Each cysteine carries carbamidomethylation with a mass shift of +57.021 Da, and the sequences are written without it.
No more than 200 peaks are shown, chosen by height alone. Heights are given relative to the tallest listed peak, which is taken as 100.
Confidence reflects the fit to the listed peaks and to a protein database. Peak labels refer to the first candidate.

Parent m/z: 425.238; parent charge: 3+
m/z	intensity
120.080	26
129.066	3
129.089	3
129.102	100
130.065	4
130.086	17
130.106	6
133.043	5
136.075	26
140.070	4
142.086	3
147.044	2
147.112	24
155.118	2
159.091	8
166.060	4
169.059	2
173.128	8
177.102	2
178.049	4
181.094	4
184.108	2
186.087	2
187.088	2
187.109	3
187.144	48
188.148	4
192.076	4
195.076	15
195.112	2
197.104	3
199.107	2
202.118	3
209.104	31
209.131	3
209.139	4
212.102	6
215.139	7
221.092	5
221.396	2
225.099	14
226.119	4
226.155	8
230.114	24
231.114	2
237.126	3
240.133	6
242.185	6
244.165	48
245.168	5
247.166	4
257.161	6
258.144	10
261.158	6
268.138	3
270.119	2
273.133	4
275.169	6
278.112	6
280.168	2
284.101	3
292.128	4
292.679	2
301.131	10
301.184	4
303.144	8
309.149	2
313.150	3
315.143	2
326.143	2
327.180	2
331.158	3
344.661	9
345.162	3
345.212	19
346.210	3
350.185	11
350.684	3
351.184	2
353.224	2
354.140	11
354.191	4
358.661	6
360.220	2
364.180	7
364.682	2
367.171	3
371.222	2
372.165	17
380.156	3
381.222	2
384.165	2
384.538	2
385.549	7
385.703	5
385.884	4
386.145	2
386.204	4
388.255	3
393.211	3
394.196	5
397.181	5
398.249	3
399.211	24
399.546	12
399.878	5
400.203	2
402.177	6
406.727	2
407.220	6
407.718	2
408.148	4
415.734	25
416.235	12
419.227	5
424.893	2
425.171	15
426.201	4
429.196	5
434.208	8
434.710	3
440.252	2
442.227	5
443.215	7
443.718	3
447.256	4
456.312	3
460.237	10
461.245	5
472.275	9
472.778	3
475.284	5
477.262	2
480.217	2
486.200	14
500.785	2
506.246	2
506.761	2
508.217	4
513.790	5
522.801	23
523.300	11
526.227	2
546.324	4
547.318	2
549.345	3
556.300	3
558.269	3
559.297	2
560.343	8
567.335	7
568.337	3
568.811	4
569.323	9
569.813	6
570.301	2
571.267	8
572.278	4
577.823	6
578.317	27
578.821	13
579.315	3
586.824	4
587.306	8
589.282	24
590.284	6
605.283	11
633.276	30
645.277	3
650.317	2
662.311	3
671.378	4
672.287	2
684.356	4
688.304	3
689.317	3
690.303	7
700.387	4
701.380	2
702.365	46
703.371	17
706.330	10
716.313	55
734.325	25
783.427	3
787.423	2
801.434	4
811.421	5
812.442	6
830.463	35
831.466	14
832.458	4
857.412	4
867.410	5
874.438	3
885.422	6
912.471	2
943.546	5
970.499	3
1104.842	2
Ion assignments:
129.102,y(1)-H2O
130.086,y(1)-NH3
130.106,y(1)-H2O+i
147.112,y(1)
202.118,a(2)
212.102,b(2)-H2O
226.155,y(2)-H2O
230.114,b(2)
231.114,b(2)+i
244.165,y(2)
245.168,y(2)+i
313.150,b(3)-H2O
331.158,b(3)
345.212,y(3)
406.727,y(7)-H2O^2
407.220,y(7)-NH3^2
407.718,y(7)-NH3^2+i
415.734,y(7)^2
416.235,y(7)^2+i
442.227,y(4)-H2O
443.215,y(4)-NH3
460.237,y(4)
461.245,y(4)+i
472.275,y(8)^2
472.778,y(8)^2+i
513.790,y(9)-H2O^2
522.801,y(9)^2
523.300,y(9)^2+i
571.267,y(5)-H2O
577.823,y(10)-H2O^2
578.317,y(10)-NH3^2
578.821,y(10)-NH3^2+i
586.824,y(10)^2
589.282,y(5)
590.284,y(5)+i
684.356,y(6)-H2O
702.365,y(6)
703.371,y(6)+i
812.442,y(7)-H2O
830.463,y(7)
831.466,y(7)+i
912.471,b(8)-NH3
943.546,y(8)
Best candidate: TQTLKLEDTPK
Confidence: 0.99
Calculated monoisotopic mass: 1272.6925 Da | Bond coverage: 10 of 10 | From protein: Apolipoprotein B-100 (APOB, P04114) | Organism: Homo sapiens | Observed mass: 1272.692 Da | Specificity: one end was not made by the enzyme | Residues whose order the peaks leave open: none

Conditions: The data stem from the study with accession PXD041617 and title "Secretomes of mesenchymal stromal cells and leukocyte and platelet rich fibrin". Sample organism: Homo sapiens. The sample: material: L-PRF conditioned medium; extract: conditioned medium, 3 kDa ultrafiltration. Digestion protease: trypsin. Instrument used: LTQ Orbitrap Elite. Fragmentation used: HCD.